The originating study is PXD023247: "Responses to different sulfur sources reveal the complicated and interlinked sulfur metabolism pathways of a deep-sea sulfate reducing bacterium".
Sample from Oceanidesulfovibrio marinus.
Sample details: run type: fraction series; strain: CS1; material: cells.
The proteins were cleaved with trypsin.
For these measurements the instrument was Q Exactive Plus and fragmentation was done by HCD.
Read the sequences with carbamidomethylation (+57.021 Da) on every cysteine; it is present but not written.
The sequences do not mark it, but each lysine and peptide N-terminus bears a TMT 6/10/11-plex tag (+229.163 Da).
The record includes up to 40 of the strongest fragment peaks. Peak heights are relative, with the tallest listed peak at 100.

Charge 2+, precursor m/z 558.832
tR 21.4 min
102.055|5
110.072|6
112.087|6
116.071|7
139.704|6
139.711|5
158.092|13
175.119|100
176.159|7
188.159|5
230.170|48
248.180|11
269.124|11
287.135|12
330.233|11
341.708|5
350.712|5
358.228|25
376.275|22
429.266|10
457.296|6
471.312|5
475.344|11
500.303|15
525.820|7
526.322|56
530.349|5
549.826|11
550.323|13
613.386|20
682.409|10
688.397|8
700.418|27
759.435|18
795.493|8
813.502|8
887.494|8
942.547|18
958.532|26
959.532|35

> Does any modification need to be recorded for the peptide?
The answer is no.

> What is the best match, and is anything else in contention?
QAALSIER
Estimated confidence: high, 99%

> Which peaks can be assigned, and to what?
{"y1": 175.119, "y6": 688.397, "y7": 759.435, "b1": 358.228, "b2": 429.266, "b3": 500.303, "b4": 613.386, "b5": 700.418, "b6": 813.502, "b7": 942.547, "y1-17": 158.092, "y2-17": 287.135, "b5-18": 682.409, "b6-18": 795.493, "a1": 330.233, "prec-18(2+)": 549.826, "prec-17(2+)": 550.323, "immonium E": 102.055, "immonium R-17": 112.087, "tag ion": 230.170}

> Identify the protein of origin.
4Fe-4S dicluster domain-containing protein (E8L03_11885, A0ABX6NG82), residues 254 to 261; the same sequence is also encoded elsewhere (other genes: 1).

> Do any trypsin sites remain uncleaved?
Zero.

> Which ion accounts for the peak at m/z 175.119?
The peak at m/z 175.119 is the ion y1, which here means the last residue (R), charge 1+.